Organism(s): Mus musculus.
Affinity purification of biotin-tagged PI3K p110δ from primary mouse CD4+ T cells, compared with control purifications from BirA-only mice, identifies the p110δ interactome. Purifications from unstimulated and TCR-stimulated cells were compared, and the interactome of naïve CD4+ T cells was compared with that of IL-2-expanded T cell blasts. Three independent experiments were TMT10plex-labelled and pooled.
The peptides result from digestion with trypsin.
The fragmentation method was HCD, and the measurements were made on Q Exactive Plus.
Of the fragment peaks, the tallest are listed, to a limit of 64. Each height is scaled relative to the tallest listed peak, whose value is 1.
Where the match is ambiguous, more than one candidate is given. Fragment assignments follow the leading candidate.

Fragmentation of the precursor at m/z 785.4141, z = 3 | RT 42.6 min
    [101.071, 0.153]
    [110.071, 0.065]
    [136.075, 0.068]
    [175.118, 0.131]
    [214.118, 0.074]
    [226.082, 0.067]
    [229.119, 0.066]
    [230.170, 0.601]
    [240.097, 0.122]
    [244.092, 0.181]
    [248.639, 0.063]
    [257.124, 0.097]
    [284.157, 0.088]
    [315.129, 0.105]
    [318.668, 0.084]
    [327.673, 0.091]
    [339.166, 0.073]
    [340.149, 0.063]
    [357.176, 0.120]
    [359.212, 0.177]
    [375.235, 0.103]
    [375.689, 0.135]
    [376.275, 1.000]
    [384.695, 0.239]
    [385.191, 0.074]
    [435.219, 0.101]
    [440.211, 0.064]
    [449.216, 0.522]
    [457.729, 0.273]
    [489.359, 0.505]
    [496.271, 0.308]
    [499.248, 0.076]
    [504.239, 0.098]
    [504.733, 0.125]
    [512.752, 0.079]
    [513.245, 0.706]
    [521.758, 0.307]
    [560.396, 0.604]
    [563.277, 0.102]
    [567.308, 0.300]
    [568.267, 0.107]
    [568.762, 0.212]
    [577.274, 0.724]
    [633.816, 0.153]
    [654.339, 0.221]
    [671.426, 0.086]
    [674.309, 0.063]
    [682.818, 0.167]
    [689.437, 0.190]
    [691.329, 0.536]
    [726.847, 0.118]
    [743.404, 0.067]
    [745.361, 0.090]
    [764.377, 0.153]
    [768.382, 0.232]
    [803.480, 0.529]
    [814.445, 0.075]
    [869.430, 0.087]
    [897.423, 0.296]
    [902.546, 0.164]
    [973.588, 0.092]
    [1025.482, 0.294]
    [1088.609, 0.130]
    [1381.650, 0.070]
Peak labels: 376.275 = y1 +K[+229.1629], 489.359 = y2 +I, 560.396 = y3 +A, 689.437 = y4 +E, 803.480 = y5 +N, 902.546 = y6 +V, 973.588 = y7 +A, 1088.609 = y8 +D, 359.212 = b1 +[+229.1629]-E, 496.271 = b2 +H, 248.639 = b2^2, 567.308 = b3 +A, 284.157 = b3^2, 654.339 = b4 +S, 327.673 = b4^2, 768.382 = b5 +N, 384.695 = b5^2, 897.423 = b6 +E, 449.216 = b6^2, 1025.482 = b7 +Q, 513.245 = b7^2, 577.274 = b8^2 +Q, 633.816 = b9^2 +L, 1381.650 = b10 +D, 691.329 = b10^2, 726.847 = b11^2 +A, 671.426 = y4-18, 318.668 = b4-18^2, 375.689 = b5-18^2, 440.211 = b6-18^2, 504.239 = b7-18^2, 504.733 = b7-17^2, 568.267 = b8-18^2, 568.762 = b8-17^2, 682.818 = b10-17^2, 869.430 = a6, 214.118 = VN internal, 226.082 = NE-18 internal, 229.119 = LD internal, 244.092 = NE internal, 257.124 = QQ internal, 315.129 = NEA internal, 357.176 = QLD internal, 499.248 = EQQL internal, 101.071 = imm. Q, 110.071 = imm. H, 230.170 = cleaved tag
Call: [+229.1629]-EHASNEQQLDAVNEAIK[+229.1629] (confidence 99%)
Modified residues: a TMT 6/10/11-plex tag on the N-terminus and a TMT 6/10/11-plex tag on K17
Monoisotopic mass: 2353.2279 Da
Backbone bonds with an ion: 16 of 16
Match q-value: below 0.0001
Order not fixed by the main ion series: none